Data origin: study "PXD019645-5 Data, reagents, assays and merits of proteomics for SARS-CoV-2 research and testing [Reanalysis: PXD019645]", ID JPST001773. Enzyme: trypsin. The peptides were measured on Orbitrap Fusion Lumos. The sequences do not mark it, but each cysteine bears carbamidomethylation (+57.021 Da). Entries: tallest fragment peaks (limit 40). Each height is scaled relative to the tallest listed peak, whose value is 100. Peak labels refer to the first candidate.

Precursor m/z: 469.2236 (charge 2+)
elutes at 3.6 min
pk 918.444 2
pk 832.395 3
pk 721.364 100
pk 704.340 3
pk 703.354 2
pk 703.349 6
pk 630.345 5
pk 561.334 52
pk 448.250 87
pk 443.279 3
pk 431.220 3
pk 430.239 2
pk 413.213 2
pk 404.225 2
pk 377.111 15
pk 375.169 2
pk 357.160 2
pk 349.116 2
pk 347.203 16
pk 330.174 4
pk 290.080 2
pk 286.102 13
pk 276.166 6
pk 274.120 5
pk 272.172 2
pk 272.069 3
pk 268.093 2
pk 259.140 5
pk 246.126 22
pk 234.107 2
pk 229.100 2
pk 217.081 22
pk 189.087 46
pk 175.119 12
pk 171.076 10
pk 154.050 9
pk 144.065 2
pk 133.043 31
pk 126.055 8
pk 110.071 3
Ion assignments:
721.36  y6
448.25  y4
561.33  y5
189.09  a2
133.04  imm(C(cam))
217.08  b2
246.13  internal CI-CO
347.20  y3
377.11  b3
175.12  y1
276.17  y2
274.12  internal CI
259.14  y2-NH3
330.17  y3-NH3
431.22  y4-NH3
272.07  internal EC-H2O
832.40  y7-H2O
704.34  y6-NH3
357.16  internal CIT-H2O
349.12  a3
375.17  internal CIT
703.35  y6-H2O
430.24  y4-H2O
290.08  internal EC
Match: SECITATR (prob. 99%)
PTMs: only the fixed ones; Molecular formula: C36H64N12O15S; Calculated monoisotopic mass: 936.4335 Da; Error: -0.9 ppm; Backbone bonds with an ion: 6 of 7; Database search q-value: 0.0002; Precursor neutral mass: 936.433 Da